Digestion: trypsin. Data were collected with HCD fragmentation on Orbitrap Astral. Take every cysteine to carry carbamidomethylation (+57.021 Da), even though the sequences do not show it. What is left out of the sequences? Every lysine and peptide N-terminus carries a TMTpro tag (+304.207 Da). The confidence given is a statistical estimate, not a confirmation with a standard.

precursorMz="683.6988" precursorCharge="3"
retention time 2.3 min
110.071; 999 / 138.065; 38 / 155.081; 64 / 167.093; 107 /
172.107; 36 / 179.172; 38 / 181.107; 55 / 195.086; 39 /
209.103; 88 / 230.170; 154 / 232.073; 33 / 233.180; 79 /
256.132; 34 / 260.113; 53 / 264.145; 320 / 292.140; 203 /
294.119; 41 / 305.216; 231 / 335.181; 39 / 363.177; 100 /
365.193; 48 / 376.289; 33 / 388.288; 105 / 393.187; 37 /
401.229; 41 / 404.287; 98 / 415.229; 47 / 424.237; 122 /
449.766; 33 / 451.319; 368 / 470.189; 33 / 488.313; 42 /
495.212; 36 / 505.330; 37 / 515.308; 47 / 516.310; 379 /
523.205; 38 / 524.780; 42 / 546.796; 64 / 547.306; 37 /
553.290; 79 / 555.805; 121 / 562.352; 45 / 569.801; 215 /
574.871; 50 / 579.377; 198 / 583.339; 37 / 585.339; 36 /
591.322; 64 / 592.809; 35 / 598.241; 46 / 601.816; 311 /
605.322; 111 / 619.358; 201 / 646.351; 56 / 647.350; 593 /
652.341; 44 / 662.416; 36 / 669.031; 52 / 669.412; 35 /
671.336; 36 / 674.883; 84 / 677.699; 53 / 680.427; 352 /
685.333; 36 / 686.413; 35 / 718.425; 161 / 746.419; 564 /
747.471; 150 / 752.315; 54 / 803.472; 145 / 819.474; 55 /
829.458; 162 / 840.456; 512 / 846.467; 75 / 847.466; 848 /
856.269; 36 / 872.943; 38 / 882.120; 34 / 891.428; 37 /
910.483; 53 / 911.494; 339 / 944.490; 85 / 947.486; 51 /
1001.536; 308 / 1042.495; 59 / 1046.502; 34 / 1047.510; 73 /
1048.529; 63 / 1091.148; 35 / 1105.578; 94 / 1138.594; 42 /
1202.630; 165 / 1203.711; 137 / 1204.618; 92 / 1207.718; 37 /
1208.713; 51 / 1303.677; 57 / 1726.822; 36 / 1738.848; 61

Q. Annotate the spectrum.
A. 110.07 (immonium H); 847.47 (b5); 647.35 (b3); 746.42 (b4); 840.46 (y4); 516.31 (b2); 451.32 (y1); 680.43 (y3); 911.49 (y5); 601.82 (y8^2); 1001.54 (b7); 305.22 (cleaved tag); 569.80 (b8^2); 292.14 (internal PGH); 619.36 (a3); 579.38 (y2); 1202.63 (y8); 829.46 (b5-H2O); 718.43 (a4); 605.32 (b9^2); 167.09 (internal GH-CO); 363.18 (internal PGHA); 1105.58 (y7); 209.10 (internal HA); 553.29 (y7^2); 155.08 (internal PG); 1303.68 (y9); 181.11 (internal HA-CO); 819.47 (a5); 677.70 (parent-H2O^3); 562.35 (y2-NH3); 652.34 (y9^2); 488.31 (a2); 524.78 (y6^2); 1138.59 (b8); 195.09 (internal GH); 523.21 (internal PGHAC); 393.19 (internal TPGH); 662.42 (y3-H2O); 685.33 (b10^2); 592.81 (y8-H2O^2); 232.07 (internal AC)

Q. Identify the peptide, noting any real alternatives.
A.
1. PNMVTPGHACTQK: 99%

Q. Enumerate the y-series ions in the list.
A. y1, y2, y3, y4, y5, y6, y7, y8 and y9.